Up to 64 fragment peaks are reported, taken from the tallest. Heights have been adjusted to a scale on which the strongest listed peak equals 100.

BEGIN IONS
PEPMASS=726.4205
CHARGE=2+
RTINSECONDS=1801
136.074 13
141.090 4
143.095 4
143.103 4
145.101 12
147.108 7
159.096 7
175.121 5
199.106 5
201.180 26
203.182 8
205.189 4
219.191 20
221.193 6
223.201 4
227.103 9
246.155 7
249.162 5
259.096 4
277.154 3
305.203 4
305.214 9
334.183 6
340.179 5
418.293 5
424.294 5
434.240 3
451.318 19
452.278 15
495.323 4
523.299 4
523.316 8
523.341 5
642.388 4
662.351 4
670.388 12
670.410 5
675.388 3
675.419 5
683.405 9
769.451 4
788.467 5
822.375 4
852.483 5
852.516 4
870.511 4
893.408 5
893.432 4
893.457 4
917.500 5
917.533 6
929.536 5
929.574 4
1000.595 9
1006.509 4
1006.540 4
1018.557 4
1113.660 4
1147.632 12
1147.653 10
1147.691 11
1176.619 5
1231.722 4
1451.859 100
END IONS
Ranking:
1) [+304.2054]-FAFVTMK[+304.2054]: 99%
Explained intensity: 41%
Stretches of unproven order: none
Fragment ions:
305.21: intact tag
424.29: a1
451.32: y1
452.28: b1
495.32: a2
523.32: b2
642.39: a3
670.39: b3
683.41: y3
769.45: b4
852.48: b5-H2O
870.51: b5
929.54: y5
1000.60: y6
1451.86: parent

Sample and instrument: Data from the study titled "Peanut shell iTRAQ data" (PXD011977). This sample is of Arachis hypogaea origin. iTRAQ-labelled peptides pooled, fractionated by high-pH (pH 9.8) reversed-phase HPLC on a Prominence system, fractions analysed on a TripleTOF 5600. The sample: run type: fraction series; material: shell; extract: high-pH reversed-phase peptide fraction; itraq channels: mixed treatment conditions. Proteolysis was carried out with trypsin. Tandem mass spectra were obtained on TripleTOF 5600.